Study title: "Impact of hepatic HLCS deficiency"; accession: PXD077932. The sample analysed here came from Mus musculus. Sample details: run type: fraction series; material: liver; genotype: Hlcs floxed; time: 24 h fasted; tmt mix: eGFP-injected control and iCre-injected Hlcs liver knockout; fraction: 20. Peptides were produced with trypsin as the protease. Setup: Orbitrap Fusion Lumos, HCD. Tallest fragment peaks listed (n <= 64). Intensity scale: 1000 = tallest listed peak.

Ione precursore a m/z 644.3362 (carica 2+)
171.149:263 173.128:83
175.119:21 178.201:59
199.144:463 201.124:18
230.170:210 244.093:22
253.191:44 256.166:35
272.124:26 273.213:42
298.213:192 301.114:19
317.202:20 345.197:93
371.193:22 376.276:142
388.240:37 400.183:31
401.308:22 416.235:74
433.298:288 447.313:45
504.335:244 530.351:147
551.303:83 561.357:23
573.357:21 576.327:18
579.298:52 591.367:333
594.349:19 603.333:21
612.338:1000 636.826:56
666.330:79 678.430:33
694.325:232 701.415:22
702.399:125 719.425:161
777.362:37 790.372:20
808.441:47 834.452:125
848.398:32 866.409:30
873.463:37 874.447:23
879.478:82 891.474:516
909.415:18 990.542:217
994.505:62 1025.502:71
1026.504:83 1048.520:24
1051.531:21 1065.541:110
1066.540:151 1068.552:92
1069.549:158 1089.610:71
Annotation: 376.28 y1, 447.31 y2, 594.35 y3, 345.20 b1, 416.24 b2, 579.30 b3, 694.33 b4, 530.35 y3-CH4SO, 808.44 y5-CH4SO, 879.48 y6-CH4SO, 777.36 b5-CH4SO, 848.40 b6-CH4SO, 317.20 a1, 388.24 a2, 551.30 a3, 666.33 a4, 612.34 p-CH4SO++, 230.17 intact tag
What it could be:
- (tmt)-DAYDM(ox)AK(tmt) (0.90)
PTMs: a TMT 6/10/11-plex tag on the N-terminus, oxidation on M5 and a TMT 6/10/11-plex tag on K7
Mass error: -0.3 ppm
Intensity explained: 35%
Bonds covered: 6 of 6
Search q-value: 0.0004
Protein match: [Pyruvate dehydrogenase (acetyl-transferring)] kinase isozyme 2, mitochondrial (Pdk2, Q9JK42)
Location: 203-209
Protein's organism: Mus musculus
Measured neutral mass: 1286.658 Da
Order not shown by the fragments: none